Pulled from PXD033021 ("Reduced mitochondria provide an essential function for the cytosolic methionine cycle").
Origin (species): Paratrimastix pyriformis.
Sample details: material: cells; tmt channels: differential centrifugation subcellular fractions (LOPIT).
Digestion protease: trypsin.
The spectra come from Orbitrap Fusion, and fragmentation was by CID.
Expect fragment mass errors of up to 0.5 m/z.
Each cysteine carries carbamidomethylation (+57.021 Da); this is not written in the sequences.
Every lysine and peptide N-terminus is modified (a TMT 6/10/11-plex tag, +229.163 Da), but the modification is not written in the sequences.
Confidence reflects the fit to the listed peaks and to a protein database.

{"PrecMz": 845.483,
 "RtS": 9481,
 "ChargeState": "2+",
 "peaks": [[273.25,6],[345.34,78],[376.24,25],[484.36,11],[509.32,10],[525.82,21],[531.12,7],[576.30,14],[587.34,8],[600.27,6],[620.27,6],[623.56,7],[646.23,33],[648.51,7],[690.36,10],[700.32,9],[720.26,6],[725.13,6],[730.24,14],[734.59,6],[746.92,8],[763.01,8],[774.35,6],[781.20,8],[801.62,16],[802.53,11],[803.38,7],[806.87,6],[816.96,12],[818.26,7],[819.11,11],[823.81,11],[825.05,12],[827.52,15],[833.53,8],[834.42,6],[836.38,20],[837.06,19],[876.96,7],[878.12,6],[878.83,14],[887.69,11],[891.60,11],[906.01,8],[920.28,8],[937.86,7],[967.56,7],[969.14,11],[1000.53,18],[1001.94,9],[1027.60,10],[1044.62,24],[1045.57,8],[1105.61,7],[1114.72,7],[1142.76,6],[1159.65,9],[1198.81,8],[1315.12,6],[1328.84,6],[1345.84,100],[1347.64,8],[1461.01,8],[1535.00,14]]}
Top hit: N[Deamidated]WDQLLNSLK
Match confidence: very high
PTMs: deamidation on N1 | Formula: C71[13C]8H126N16[15N]2O22 | Theoretical neutral mass: 1688.9503 Da | Explained intensity: 47% | Bond coverage: 7 of 9 | From protein: COP9 signalosome complex subunit 3 (PAPYR_5380, A0ABQ8ULM5) | Measured neutral mass: 1688.951 Da
Peak labels: 345.34 = b1; 376.24 = y1; 531.12 = b2; 576.30 = y3; 646.23 = b3; 690.36 = y4; 774.35 = b4; 836.38 = prec-18^2; 1000.53 = b6; 1027.60 = y7-17; 1044.62 = y7; 1045.57 = y7 13C; 1114.72 = b7; 1142.76 = y8-17; 1159.65 = y8; 1328.84 = y9-17; 1345.84 = y9